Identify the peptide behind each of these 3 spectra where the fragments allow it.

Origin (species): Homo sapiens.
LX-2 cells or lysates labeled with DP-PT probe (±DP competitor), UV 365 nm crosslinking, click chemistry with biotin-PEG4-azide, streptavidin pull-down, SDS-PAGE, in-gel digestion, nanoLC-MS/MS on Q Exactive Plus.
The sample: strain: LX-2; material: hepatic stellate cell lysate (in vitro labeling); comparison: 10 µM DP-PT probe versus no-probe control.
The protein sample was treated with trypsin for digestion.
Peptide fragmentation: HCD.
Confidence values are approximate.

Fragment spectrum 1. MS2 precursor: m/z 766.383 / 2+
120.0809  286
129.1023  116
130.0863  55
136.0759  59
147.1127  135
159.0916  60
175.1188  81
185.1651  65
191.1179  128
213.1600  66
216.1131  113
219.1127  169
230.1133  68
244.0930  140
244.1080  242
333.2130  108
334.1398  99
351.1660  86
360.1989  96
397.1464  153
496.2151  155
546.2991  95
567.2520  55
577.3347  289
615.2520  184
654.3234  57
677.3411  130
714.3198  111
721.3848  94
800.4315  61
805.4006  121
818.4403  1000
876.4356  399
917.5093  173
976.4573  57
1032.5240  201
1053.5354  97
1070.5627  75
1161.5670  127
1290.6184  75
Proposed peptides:
1. FADQH[Oxidation]VPGSPFSVK (high)
Elemental formula: C70H102N18O21; Calculated mass: 1530.7467 Da; Observed mass: 1530.751 Da
Assigned peaks:
120.0809  286 F immonium
129.1023  116 y(1)-H2O
130.0863  55 y(1)-NH3
136.0759  59 ?
147.1127  135 y(1)
159.0916  60 ?
175.1188  81 ?
185.1651  65 ?
191.1179  128 a(2)
213.1600  66 ?
216.1131  113 ?
219.1127  169 b(2)
230.1133  68 ?
244.0930  140 internal DQ
244.1080  242 ?
333.2130  108 y(3)
334.1398  99 b(3)
351.1660  86 ?
360.1989  96 ?
397.1464  153 internal DQH[Oxidation]
496.2151  155 internal DQH[Oxidation]V
546.2991  95 ?
567.2520  55 ?
577.3347  289 y(5)
615.2520  184 b(5)
654.3234  57 ?
677.3411  130 ?
714.3198  111 b(6)
721.3848  94 y(7)
800.4315  61 y(8)-H2O
805.4006  121 ?
818.4403  1000 y(8)
876.4356  399 ?
917.5093  173 y(9)
976.4573  57 ?
1032.5240  201 ?
1053.5354  97 y(10)-NH3
1070.5627  75 y(10)
1161.5670  127 ?
1290.6184  75 ?

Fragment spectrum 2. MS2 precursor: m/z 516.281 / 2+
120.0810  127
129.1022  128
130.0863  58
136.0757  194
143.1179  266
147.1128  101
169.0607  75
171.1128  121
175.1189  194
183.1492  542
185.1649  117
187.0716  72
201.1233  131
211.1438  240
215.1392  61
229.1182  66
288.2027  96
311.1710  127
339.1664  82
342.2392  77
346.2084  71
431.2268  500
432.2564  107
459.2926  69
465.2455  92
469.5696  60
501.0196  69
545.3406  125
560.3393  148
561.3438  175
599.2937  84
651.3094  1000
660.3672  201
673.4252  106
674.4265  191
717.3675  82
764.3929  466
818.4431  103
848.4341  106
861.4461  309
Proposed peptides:
1. VAPLGEE[Methyl]FR (high)
Elemental formula: C47H74N12O14; Calculated mass: 1030.5447 Da; Observed mass: 1030.547 Da
Assigned peaks:
120.0810  127 F immonium
129.1022  128 ?
130.0863  58 ?
136.0757  194 ?
143.1179  266 a(2)
147.1128  101 ?
169.0607  75 internal GE-H2O
171.1128  121 b(2)
175.1189  194 y(1)
183.1492  542 internal PL-CO
185.1649  117 ?
187.0716  72 internal GE
201.1233  131 ?
211.1438  240 internal PL
215.1392  61 ?
229.1182  66 ?
288.2027  96 ?
311.1710  127 ?
339.1664  82 ?
342.2392  77 ?
346.2084  71 ?
431.2268  500 y(7)^2+
432.2564  107 ?
459.2926  69 ?
465.2455  92 y(3)
469.5696  60 ?
501.0196  69 ?
545.3406  125 ?
560.3393  148 ?
561.3438  175 ?
599.2937  84 ?
651.3094  1000 y(5)
660.3672  201 ?
673.4252  106 ?
674.4265  191 ?
717.3675  82 ?
764.3929  466 y(6)
818.4431  103 ?
848.4341  106 ?
861.4461  309 y(7)

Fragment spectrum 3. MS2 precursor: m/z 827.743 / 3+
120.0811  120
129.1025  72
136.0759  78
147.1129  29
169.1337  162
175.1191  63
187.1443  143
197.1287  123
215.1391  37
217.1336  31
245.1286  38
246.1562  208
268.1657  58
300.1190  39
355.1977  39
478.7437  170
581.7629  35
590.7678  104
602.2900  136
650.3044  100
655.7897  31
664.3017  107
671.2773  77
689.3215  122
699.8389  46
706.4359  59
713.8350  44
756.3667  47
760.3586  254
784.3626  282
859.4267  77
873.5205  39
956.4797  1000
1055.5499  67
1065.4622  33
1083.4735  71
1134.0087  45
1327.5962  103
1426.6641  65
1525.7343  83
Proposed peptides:
1. FNEE[Methyl]HIPDSPFVVPVASPSGDAR (low)
2. FNE[Methyl]EHIPDSPFVVPVASPSGDAR (low)
These differ only in where the modification sits.
Observed mass: 2480.207 Da
Assigned peaks, taking the likeliest candidate:
120.0811  120 F immonium
129.1025  72 ?
136.0759  78 ?
147.1129  29 ?
169.1337  162 internal VP-CO
175.1191  63 y(1)
187.1443  143 ?
197.1287  123 internal VP
215.1391  37 ?
217.1336  31 internal PF-CO
245.1286  38 internal PF
246.1562  208 y(2)
268.1657  58 internal PVA
300.1190  39 internal PDS
355.1977  39 internal PVAS
478.7437  170 y(10)^2+
581.7629  35 b(10)-H2O^2+
590.7678  104 b(10)^2+
602.2900  136 y(6)
650.3044  100 ?
655.7897  31 b(11)-NH3^2+
664.3017  107 b(11)^2+
671.2773  77 b(5)
689.3215  122 y(7)
699.8389  46 ?
706.4359  59 ?
713.8350  44 b(12)^2+
756.3667  47 a(6)
760.3586  254 y(8)
784.3626  282 b(6)
859.4267  77 y(9)
873.5205  39 ?
956.4797  1000 y(10)
1055.5499  67 y(11)
1065.4622  33 b(9)-H2O
1083.4735  71 b(9)
1134.0087  45 ?
1327.5962  103 b(11)
1426.6641  65 b(12)
1525.7343  83 b(13)